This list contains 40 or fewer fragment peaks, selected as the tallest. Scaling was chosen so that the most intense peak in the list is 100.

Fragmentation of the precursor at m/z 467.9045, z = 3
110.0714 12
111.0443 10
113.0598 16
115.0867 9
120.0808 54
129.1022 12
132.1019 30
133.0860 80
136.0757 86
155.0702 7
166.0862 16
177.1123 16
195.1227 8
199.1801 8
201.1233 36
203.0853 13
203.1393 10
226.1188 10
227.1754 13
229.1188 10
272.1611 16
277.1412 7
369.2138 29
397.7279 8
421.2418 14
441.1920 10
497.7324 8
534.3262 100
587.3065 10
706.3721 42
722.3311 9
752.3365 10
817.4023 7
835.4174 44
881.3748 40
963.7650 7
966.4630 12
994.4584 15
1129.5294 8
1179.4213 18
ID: VEHRDDELYIL
Match confidence: confident, 99%
Modified residues: none
Chemical formula: C62H96N16O21
Precursor mass error: -1.4 ppm
Cleavages seen: 5 of 10
Species: Homo sapiens
Precursor neutral mass: 1400.692 Da
Order not fixed by the main ion series: V1-E2, H3-D6, Y9-I10
Peak labels:
* 110.07 = immonium H
* 132.10 = y_1
* 136.08 = immonium Y
* 201.12 = a_2
* 227.18 = y_2-H2O
* 229.12 = b_2
* 441.19 = b_7^2+
* 497.73 = b_8^2+
* 752.34 = b_6
* 881.37 = b_7
* 966.46 = a_8
* 994.46 = b_8

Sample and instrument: The sample was taken from Homo sapiens. Was there a digestion step? No, the peptides were measured without protease treatment. Recorded on orbitrap.